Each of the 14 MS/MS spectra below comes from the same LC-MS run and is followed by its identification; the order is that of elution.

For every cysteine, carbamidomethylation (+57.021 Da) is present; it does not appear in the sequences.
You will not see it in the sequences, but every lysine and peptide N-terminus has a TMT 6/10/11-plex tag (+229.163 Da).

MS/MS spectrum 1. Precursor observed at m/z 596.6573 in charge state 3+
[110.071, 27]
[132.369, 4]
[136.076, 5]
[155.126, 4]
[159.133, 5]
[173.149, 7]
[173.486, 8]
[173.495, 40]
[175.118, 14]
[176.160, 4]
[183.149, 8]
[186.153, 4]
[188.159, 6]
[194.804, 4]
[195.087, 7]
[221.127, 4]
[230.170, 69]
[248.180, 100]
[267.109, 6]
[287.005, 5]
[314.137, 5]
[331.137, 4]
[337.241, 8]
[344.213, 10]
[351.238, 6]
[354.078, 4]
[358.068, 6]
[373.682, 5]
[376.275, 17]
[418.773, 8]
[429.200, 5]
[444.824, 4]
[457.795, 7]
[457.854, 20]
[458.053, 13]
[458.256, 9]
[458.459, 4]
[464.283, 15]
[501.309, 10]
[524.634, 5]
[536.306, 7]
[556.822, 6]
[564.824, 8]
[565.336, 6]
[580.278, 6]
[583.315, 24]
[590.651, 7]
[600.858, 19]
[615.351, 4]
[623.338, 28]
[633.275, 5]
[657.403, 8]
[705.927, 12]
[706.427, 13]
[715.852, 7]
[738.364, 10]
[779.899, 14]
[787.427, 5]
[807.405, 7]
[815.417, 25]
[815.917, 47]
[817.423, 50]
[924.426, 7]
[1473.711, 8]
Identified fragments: 376.275 y1 +K | 536.306 y2 +C | 623.338 y3 +S | 738.364 y4 +D | 924.426 y6 +GE | 344.213 b1 +N | 351.238 b2(2+) +K | 583.315 b6(2+) | 590.651 p-H2O(3+) | 136.076 imm Y | 230.170 intact tag
Interpretation: NKYGEDSCK, 90%
Elemental formula: C68[13C]12H129N16[15N]3O24S

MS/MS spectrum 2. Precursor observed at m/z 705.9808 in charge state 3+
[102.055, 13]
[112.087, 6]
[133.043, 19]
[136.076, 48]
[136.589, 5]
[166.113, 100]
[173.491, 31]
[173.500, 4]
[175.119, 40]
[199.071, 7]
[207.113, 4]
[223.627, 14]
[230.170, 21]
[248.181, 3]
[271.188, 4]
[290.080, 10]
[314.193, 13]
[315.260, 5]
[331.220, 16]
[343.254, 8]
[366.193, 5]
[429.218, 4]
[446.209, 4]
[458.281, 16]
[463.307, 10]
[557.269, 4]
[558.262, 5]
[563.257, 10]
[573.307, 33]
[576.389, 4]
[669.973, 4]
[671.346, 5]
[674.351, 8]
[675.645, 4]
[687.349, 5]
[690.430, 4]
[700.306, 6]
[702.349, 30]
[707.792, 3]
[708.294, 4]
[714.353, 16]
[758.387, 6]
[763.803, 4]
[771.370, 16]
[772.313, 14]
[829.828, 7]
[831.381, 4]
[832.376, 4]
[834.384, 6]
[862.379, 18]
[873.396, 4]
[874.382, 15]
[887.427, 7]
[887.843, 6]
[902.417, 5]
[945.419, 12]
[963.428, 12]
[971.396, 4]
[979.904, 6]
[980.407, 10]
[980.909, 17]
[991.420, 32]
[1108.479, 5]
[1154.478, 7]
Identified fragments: 175.119 y1 +R | 331.220 y2 +R | 166.113 y2(2+) | 223.627 y3(2+) +D | 674.351 y5 +VE | 366.193 y6(2+) +G | 446.209 y7(2+) +C | 563.257 y9(2+) +YA | 707.792 y11(2+) +CE | 772.313 y12(2+) +E | 829.828 y13(2+) +D | 343.254 b1 +L | 458.281 b2 +D | 573.307 b3 +D | 702.349 b4 +E | 862.379 b5 +C | 991.420 b6 +E | 1154.478 b7 +Y | 314.193 y2-NH3 | 429.218 y3-NH3 | 558.262 y4-NH3 | 714.353 y6-NH3 | 873.396 y7-H2O | 874.382 y7-NH3 | 945.419 y8-NH3 | 1108.479 y9-NH3 | 763.803 y12-NH3(2+) | 315.260 a1 | 834.384 a5 | 963.428 a6 | 700.306 p-NH3(3+) | 290.080 int. EC | 102.055 imm E | 112.087 imm R-NH3 | 133.043 imm C(cam) | 136.076 imm Y | 230.170 intact tag | 708.294 y11(2+)+i
Interpretation: LDDECEYACGVEDRR, 99%
Elemental formula: C82[13C]4H135N24[15N]O33S2

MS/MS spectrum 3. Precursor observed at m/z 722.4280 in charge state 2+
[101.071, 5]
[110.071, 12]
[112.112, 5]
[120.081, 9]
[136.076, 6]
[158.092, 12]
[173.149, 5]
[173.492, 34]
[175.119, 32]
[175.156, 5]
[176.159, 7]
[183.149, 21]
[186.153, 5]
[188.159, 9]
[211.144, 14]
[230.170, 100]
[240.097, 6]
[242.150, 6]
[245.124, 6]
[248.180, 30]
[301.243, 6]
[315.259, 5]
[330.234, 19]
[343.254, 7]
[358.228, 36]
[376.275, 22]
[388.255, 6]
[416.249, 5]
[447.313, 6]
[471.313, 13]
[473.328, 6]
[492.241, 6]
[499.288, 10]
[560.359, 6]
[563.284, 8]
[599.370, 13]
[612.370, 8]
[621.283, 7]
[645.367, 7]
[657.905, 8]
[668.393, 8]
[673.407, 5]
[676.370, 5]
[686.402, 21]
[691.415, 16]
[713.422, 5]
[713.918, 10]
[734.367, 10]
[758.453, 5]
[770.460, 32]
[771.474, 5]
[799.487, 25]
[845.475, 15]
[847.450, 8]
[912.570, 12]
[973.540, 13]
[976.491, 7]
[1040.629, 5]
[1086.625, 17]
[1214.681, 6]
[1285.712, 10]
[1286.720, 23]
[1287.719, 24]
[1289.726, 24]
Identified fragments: 175.119 y1 +R | 645.367 y6 | 758.453 y7 +I | 845.475 y8 +S | 973.540 y9 +Q | 1086.625 y10 +L | 358.228 b1 +Q | 471.313 b2 +L | 599.370 b3 +Q | 686.402 b4 +S | 799.487 b5 +I | 912.570 b6 +I | 1040.629 b7 +Q | 158.092 y1-NH3 | 245.124 y2-NH3 | 668.393 b4-H2O | 330.234 a1 | 713.422 p-H2O(2+) | 713.918 p-NH3(2+) | 101.071 imm Q | 230.170 intact tag
Interpretation: QLQSIIQAASR, 99%
Elemental formula: C59[13C]4H111N18[15N]O19

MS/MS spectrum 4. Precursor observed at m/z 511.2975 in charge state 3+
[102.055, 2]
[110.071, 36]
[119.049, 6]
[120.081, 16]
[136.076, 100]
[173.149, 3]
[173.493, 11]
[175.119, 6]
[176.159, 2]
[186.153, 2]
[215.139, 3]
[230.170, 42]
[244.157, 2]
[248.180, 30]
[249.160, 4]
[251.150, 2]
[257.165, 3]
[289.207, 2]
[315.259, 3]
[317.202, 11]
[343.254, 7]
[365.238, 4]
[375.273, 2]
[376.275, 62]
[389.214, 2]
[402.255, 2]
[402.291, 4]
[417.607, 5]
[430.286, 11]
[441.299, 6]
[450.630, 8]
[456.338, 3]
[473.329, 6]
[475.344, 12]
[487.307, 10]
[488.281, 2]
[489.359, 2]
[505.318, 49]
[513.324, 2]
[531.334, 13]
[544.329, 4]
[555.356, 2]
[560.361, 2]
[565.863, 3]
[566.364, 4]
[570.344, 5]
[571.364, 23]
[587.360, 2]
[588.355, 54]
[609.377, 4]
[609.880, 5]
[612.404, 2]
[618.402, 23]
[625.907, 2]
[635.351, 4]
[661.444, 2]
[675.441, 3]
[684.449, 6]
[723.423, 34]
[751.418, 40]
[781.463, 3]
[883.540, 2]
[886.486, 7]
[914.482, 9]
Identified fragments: 376.275 y1 +K | 505.318 y2 +E | 618.402 y3 +L | 781.463 y4 +Y | 317.202 b1 +S | 430.286 b2 +I | 531.334 b3 +T | 588.355 b4 +G | 751.418 b5 +Y | 914.482 b6 +Y | 487.307 y2-H2O | 244.157 y2-H2O(2+) | 513.324 b3-H2O | 570.344 b4-H2O | 289.207 a1 | 402.291 a2 | 560.361 a4 | 723.423 a5 | 886.486 a6 | 215.139 int. IT | 102.055 imm E | 136.076 imm Y | 230.170 intact tag
Interpretation: SITGYYLEK, 99%
Elemental formula: C66[13C]8H116N12[15N]2O20

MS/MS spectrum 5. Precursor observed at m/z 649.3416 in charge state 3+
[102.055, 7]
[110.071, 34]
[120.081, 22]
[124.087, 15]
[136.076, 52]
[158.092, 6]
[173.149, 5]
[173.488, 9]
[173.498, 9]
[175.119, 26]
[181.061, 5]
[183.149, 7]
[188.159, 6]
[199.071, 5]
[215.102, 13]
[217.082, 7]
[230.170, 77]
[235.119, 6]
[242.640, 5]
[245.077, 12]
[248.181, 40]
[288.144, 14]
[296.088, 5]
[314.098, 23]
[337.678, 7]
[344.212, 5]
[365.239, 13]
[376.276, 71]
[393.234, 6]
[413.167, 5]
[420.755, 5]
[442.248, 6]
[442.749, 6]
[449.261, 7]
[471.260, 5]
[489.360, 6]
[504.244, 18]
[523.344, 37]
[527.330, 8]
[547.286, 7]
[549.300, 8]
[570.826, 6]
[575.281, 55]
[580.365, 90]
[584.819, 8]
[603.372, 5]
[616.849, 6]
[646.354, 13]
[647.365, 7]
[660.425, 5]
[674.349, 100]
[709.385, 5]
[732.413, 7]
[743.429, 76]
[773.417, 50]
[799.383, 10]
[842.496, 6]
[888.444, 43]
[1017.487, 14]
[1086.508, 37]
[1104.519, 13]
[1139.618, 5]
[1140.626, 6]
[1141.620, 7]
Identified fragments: 376.276 y1 +K | 523.344 y2 +F | 580.365 y3 +G | 743.429 y4 +Y | 842.496 y5 +V | 344.212 b1 +N | 504.244 b2 +C | 575.281 b3 +A | 674.349 b4 +V | 773.417 b5 +V | 888.444 b6 +D | 1017.487 b7 +E | 1104.519 b8 +S | 1086.508 b8-H2O | 547.286 a3 | 646.354 a4 | 199.071 int. ES-H2O | 215.102 int. VD | 217.082 int. ES | 245.077 int. DE | 102.055 imm E | 120.081 imm F | 136.076 imm Y | 230.170 intact tag
Interpretation: NCAVVDESVYGFK, 99%
Elemental formula: C81[13C]8H138N18[15N]2O26S

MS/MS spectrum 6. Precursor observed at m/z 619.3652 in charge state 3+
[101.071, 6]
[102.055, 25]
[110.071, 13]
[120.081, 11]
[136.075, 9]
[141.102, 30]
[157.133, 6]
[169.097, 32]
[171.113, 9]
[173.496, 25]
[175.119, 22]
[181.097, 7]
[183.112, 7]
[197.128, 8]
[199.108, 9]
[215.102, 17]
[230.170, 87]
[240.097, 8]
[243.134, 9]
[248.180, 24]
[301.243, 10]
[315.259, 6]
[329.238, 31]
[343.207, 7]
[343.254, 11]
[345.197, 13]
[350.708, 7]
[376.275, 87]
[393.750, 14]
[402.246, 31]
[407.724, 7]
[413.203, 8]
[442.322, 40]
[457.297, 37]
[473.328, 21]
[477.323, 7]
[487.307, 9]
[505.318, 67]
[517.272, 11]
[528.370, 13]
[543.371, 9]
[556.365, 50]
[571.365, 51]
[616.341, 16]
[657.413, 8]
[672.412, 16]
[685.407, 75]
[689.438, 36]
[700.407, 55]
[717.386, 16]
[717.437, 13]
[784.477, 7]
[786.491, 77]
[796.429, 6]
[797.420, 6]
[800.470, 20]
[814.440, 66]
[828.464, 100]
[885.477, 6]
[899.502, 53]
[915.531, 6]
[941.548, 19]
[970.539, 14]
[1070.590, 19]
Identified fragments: 376.275 y1 +K | 505.318 y2 +E | 689.438 y4 +AL | 786.491 y5 +P | 393.750 y5(2+) | 915.531 y6 +E | 329.238 b1 +V | 442.322 b2 +I | 571.365 b3 +E | 700.407 b4 +E | 828.464 b5 +Q | 941.548 b6 +L | 1070.590 b7 +E | 487.307 y2-H2O | 672.412 y4-NH3 | 301.243 a1 | 543.371 a3 | 800.470 a5 | 141.102 int. PA-CO | 169.097 int. PA | 243.134 int. IE | 101.071 imm Q | 102.055 imm E | 230.170 intact tag
Interpretation: VIEEQLEPALEK, 99%
Elemental formula: C78[13C]8H144N16[15N]2O26
Probable second peptide in the scan: LNVEVDAAPTVDLNR (3+, m/z 619.01): 175.119 y1 | 402.246 y3 | 457.297 b2 | 517.272 y4 | 556.365 b3 | 616.341 y5 | 685.407 b4 | 717.386 y6 | 784.477 b5 | 814.440 y7 | 885.477 y8 | 899.502 b6 | 970.539 b7

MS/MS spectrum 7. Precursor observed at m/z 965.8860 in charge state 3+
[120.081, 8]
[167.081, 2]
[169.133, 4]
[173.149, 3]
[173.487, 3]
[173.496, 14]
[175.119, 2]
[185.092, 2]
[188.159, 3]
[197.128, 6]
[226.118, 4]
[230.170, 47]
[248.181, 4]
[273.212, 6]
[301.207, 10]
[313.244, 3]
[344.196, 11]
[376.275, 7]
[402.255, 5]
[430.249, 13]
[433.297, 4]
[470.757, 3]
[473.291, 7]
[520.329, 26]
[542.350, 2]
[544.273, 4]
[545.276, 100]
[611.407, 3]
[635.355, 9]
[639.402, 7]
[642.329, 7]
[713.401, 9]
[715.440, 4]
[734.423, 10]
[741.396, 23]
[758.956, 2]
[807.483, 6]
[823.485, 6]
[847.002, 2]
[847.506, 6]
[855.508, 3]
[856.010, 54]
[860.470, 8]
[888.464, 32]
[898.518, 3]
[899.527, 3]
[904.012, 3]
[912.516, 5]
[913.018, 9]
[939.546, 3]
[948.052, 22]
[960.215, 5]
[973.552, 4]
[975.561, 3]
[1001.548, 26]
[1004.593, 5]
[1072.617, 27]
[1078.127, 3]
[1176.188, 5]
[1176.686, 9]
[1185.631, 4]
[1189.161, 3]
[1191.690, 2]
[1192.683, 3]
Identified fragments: 376.275 y1 +K | 433.297 y2 +G | 520.329 y3 +S | 635.355 y4 +D | 734.423 y5 +V | 847.506 y6 +I | 975.561 y7 +Q | 1072.617 y8 +P | 715.440 y9(2+) +K | 758.956 y10(2+) +S | 807.483 y11(2+) +P | 856.010 y12(2+) +P | 899.527 y13(2+) +S | 948.052 y14(2+) +P | 1004.593 y15(2+) +L | 1078.127 y16(2+) +F | 1176.188 y18(2+) +PV | 301.207 b1 +A | 430.249 b2 +E | 545.276 b3 +D | 642.329 b4 +P | 741.396 b5 +V | 888.464 b6 +F | 1001.548 b7 +L | 1185.631 b9 +PS | 912.516 b13(2+) | 847.002 y12-H2O(2+) | 939.546 y14-NH3(2+) | 904.012 b13-NH3(2+) | 273.212 a1 | 402.255 a2 | 713.401 a5 | 860.470 a6 | 973.552 a7 | 960.215 p-NH3(3+) | 167.081 int. PS-H2O | 169.133 int. PV-CO | 185.092 int. PS | 197.128 int. PV | 226.118 int. PQ | 344.196 int. PVF | 542.350 int. PSK | 639.402 int. PPSK | 823.485 int. PSPPSK | 120.081 imm F | 230.170 intact tag | 913.018 b13(2+)+i | 1176.686 y18(2+)+i
Interpretation: AEDPVFLPSPPSKPQIVDSGK, 99%
Elemental formula: C124[13C]12H218N27[15N]3O38

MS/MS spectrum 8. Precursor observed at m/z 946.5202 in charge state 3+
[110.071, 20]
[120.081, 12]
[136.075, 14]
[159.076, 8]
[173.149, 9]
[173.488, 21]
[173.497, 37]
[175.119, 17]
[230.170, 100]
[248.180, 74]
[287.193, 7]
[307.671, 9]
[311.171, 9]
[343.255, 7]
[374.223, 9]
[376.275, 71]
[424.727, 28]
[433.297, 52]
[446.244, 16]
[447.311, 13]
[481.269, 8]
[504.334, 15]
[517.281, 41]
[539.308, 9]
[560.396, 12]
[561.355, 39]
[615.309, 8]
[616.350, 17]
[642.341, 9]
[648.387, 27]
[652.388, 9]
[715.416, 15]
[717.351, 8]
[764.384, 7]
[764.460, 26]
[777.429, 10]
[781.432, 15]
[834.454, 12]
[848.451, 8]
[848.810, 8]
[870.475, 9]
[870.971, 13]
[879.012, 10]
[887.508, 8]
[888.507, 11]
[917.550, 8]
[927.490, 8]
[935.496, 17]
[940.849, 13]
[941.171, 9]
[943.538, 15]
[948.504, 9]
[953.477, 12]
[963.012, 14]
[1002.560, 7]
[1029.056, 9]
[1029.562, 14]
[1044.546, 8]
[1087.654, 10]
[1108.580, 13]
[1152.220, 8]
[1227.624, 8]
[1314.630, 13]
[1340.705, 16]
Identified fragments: 652.388 y3 +KFE | 781.432 y4 +E | 953.477 y6 +GD | 948.504 y12(2+) | 287.193 b1 +G | 374.223 b2 +S | 616.350 b4 +LE | 715.416 b5 +V | 764.460 b10(2+) | 1029.056 b15(2+) | 940.849 p-NH3(3+) | 120.081 imm F | 230.170 intact tag | 1029.562 b15(2+)+i
Interpretation: GSLEVLNLKDVEEGDEKFE, 90%
Elemental formula: C117[13C]12H208N25[15N]3O42

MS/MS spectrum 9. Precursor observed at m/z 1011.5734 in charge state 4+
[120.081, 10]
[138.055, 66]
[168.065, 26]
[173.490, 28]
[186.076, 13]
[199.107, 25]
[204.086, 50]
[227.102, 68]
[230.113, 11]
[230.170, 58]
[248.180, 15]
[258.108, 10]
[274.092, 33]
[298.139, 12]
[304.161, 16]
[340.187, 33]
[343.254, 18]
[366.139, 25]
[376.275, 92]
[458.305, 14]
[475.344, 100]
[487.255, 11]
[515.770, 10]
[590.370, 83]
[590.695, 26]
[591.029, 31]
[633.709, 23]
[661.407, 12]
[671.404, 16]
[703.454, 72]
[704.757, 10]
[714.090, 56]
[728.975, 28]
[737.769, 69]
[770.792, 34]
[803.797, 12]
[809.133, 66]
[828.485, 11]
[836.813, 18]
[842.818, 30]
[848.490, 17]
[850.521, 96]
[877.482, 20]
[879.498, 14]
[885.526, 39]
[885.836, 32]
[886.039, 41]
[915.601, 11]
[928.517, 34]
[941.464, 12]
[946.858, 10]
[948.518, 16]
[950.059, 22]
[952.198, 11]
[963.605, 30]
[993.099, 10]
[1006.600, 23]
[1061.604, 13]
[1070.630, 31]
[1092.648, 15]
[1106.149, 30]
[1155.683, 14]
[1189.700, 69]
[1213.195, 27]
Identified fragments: 376.275 y1 +K | 475.344 y2 +V | 590.370 y3 +D | 703.454 y4 +L | 850.521 y5 +F | 963.605 y6 +I | 1092.648 y7 +E | 1189.700 y8 +P | 343.254 b1 +L | 915.601 b5 | 458.305 b5(2+) | 728.975 b8(2+) +PSK | 590.695 b11(3+) +PTD | 950.059 b12(2+) +E | 633.709 b12(3+) | 1006.600 b13(2+) +I | 671.404 b13(3+) | 1070.630 b14(2+) +Q | 714.090 b14(3+) | 1106.149 b15(2+) +A | 737.769 b15(3+) | 1155.683 b16(2+) +V | 770.792 b16(3+) | 1213.195 b17(2+) +D | 809.133 b17(3+) | 842.818 b18(3+) +T | 928.517 b20(3+) +QE | 952.198 b21(3+) +A | 199.107 int. PT | 227.102 int. PE | 230.113 int. TQ | 258.108 int. QE | 298.139 int. EAP | 340.187 int. PEI | 487.255 int. PEIF | 120.081 imm F | 230.170 intact tag | 591.029 b11(3+)+i
Interpretation: LGASKPSKPTDEIQAVDTQEAPEIFLDVK, 99%
Elemental formula: C170[13C]16H304N38[15N]4O56

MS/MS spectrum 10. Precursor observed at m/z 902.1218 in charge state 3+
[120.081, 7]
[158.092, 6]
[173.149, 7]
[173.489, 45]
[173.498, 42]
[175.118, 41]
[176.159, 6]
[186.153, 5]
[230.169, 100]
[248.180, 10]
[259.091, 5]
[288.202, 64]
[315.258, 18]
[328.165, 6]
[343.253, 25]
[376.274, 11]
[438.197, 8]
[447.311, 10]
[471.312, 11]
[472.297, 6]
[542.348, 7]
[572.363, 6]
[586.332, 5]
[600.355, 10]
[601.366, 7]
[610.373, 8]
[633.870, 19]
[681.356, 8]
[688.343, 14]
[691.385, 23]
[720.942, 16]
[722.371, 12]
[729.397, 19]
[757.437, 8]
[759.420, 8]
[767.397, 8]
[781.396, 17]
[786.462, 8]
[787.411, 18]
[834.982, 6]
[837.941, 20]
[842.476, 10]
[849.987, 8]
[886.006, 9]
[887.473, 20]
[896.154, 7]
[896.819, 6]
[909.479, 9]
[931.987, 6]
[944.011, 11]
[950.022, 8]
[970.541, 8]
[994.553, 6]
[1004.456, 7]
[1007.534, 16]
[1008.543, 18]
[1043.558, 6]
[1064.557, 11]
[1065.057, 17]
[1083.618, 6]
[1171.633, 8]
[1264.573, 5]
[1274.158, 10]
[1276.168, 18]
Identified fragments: 376.274 y1 +K | 447.311 y2 +A | 610.373 y3 +Y | 757.437 y4 +F | 722.371 y10(2+) | 688.343 b5 | 787.411 b6 +V | 759.420 a6 | 120.081 imm F | 230.169 intact tag
Interpretation: NAGESVPFTEPPESFEFYAK, 90%
Elemental formula: C120[13C]8H184N24[15N]2O38
Probable second peptide in the scan: LQEEIQLKEEAENNLAAFR (3+, m/z 901.83): 175.118 y1 | 471.312 b2 | 600.355 b3 | 691.385 y6 | 729.397 b4 | 842.476 b5 | 970.541 b6 | 1083.618 b7

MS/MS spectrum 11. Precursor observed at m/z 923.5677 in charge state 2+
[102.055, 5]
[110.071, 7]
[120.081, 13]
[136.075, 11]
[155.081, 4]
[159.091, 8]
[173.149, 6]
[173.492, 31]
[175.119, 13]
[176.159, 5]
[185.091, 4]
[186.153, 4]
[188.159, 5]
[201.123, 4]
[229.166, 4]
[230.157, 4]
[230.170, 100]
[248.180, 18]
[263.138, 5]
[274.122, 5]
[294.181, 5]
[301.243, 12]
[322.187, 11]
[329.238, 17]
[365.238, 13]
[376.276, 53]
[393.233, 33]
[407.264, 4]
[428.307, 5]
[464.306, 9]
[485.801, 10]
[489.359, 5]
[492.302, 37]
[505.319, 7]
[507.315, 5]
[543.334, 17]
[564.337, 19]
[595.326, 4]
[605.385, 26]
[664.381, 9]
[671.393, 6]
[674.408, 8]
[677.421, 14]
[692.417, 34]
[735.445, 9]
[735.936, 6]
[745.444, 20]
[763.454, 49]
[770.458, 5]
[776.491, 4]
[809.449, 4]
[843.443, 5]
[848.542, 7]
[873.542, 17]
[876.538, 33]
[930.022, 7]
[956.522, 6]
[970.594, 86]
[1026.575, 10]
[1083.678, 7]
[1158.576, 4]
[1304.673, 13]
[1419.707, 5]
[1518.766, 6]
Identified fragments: 376.276 y1 +K | 507.315 y2 +M | 564.337 y3 +G | 677.421 y4 +L | 776.491 y5 +V | 873.542 y6 +P | 970.594 y7 +P | 485.801 y7(2+) | 1083.678 y8 +I | 393.233 b1 +Y | 492.302 b2 +V | 605.385 b3 +I | 692.417 b4 +S | 763.454 b5 +A | 876.538 b6 +I | 674.408 b4-H2O | 745.444 b5-H2O | 365.238 a1 | 464.306 a2 | 848.542 a6 | 201.123 int. IS | 294.181 int. PPV | 407.264 int. IPPV | 595.326 int. PPVLGM | 136.075 imm Y | 230.170 intact tag
Interpretation: YVISAIPPVLGMK, 99%
Elemental formula: C82[13C]8H150N16[15N]2O20S

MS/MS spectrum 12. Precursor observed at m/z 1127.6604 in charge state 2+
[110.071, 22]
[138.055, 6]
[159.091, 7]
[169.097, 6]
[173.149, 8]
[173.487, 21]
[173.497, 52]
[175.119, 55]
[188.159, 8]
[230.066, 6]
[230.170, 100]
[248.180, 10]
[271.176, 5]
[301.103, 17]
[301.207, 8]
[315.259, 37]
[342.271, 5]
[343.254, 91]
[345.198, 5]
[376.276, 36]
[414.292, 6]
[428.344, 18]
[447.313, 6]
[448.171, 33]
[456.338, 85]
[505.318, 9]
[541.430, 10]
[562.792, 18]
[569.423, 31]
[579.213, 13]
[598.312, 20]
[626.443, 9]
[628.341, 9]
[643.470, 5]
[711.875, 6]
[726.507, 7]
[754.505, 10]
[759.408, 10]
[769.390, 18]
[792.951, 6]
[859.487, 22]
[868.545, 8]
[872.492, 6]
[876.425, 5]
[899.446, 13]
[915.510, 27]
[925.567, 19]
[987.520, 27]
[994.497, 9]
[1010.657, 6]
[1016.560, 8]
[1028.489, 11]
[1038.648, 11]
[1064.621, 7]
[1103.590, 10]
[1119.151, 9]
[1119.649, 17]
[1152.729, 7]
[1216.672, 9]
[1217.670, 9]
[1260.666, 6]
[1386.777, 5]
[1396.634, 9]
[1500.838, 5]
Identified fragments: 175.119 y1 +R | 915.510 y8 | 1016.560 y9 +T | 1103.590 y10 +S | 1216.672 y11 +L | 1386.777 y13 +GI | 343.254 b1 +L | 456.338 b2 +I | 569.423 b3 +I | 626.443 b4 +G | 754.505 b5 +Q | 868.545 b6 +N | 925.567 b7 +G | 1038.648 b8 +I | 271.176 y2-NH3 | 315.259 a1 | 428.344 a2 | 541.430 a3 | 726.507 a5 | 1010.657 a8 | 1119.151 p-NH3(2+) | 169.097 int. PA | 230.170 intact tag | 1119.649 p-NH3(2+)+i | 1217.670 y11+i
Interpretation: LIIGQNGILSTPAVSCIIR, 99%
Elemental formula: C97[13C]4H177N26[15N]O28S

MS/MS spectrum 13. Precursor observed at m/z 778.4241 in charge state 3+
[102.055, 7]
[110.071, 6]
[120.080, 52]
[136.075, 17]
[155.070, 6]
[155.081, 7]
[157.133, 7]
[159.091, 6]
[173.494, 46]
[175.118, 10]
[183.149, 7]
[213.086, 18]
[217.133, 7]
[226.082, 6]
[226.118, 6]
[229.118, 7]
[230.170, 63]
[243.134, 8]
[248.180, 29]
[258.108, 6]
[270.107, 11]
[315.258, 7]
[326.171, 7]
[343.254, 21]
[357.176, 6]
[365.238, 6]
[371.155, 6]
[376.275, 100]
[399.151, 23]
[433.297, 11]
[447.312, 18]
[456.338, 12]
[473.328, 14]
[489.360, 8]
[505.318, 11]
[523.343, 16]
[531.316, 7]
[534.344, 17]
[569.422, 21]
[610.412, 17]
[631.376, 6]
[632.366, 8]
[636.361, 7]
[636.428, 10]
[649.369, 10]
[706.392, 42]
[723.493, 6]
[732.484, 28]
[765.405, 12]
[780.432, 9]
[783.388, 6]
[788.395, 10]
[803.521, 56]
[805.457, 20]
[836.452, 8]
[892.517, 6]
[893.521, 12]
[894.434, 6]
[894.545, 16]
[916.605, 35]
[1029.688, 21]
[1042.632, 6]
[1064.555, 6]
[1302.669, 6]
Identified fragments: 376.275 y1 +K | 636.361 y3 +EM | 765.405 y4 +E | 894.434 y5 +E | 343.254 b1 +L | 610.412 b4 +PGL | 723.493 b5 +L | 894.545 b7 +GN | 315.258 a1 | 102.055 imm E | 120.080 imm F | 230.170 intact tag
Interpretation: LPGLLGNFPGPFEEEMK, 98%
Elemental formula: C103[13C]8H171N21[15N]2O29S

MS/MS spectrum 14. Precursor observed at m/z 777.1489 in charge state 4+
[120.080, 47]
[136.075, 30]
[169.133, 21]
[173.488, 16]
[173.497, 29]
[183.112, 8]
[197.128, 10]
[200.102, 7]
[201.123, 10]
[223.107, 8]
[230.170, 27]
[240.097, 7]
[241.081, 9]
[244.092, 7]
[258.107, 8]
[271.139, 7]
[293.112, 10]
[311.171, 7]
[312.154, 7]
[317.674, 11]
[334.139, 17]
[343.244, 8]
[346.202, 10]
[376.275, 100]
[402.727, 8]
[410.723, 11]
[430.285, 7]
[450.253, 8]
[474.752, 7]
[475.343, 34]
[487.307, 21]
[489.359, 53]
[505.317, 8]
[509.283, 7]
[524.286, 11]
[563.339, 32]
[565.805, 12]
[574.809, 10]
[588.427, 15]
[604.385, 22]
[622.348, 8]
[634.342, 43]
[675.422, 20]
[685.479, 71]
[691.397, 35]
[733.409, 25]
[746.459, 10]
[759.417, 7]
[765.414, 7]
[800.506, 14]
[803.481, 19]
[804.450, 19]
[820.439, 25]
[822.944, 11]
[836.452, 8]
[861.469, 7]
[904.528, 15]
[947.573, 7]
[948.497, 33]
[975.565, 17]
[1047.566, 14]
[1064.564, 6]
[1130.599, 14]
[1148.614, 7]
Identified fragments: 376.275 y1 +K | 489.359 y2 +I | 588.427 y3 +V | 685.479 y4 +P | 343.244 y4(2+) | 800.506 y5 +D | 947.573 y6 +F | 430.285 b2 +TV | 487.307 b3 +G | 634.342 b4 +M[+15.9949] | 733.409 b5 +V | 804.450 b6 +A | 861.469 b7 +G | 169.133 int. PV-CO | 197.128 int. PV | 244.092 int. AGD | 293.112 int. YE | 312.154 int. DPV | 334.139 int. FAD | 120.080 imm F | 136.075 imm Y | 230.170 intact tag
Interpretation: TVGM[+15.9949]VAGDEESYEVFADLFDPVIK, 99%
Elemental formula: C135[13C]8H219N27[15N]2O45S

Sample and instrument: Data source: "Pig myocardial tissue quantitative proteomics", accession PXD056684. This one is from Sus scrofa domesticus. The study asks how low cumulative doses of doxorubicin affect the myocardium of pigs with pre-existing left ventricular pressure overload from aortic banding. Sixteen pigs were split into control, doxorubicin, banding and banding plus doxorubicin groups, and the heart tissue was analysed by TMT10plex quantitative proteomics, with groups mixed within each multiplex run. Myocardial proteins were digested with trypsin on 30K filters and labelled with TMT10plex. Peptides were separated on a 50 cm C18 nano-column with a 300 min gradient and analysed on an Orbitrap Fusion by DDA with HCD fragmentation. The sample: strain: Large White; material: myocardial tissue. Protease for the digest: trypsin. Measured on Orbitrap Fusion (HCD).